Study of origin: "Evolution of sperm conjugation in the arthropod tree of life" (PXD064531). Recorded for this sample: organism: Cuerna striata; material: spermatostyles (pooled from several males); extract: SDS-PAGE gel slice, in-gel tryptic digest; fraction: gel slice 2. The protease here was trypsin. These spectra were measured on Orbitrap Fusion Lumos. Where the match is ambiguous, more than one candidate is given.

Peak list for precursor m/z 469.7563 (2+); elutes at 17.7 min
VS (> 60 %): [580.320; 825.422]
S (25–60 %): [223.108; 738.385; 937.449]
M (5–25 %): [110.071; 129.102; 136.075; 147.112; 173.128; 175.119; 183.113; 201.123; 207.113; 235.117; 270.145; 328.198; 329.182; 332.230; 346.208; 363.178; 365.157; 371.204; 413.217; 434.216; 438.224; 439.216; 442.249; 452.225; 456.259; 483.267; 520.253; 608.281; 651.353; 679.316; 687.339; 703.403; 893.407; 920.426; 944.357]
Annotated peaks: 147.112 y1; 346.208 y3; 483.267 y4; 580.320 y5; 651.353 y6; 738.385 y7; 825.422 y8; 413.217 y8(2+); 201.123 b2; 129.102 y1-H2O; 328.198 y3-H2O; 329.182 y3-NH3; 183.113 b2-H2O; 270.145 b3-H2O; 173.128 a2; 235.117 int PH; 363.178 int PHQ; 434.216 int APHQ; 110.071 immonium H
Putative IDs: {"ISSAPHQAK": "secure, 99%"}
PTMs: none; Monoisotopic mass: 937.4981 Da; Share of listed intensity explained: 62%; Backbone bonds with an ion: 7 of 8; Protein match: Uncharacterized protein (g.31530, A0A1B6GWY4); Protein positions: 539-547; Observed mass: 937.498 Da; Residues whose order the peaks leave open: Q7-A8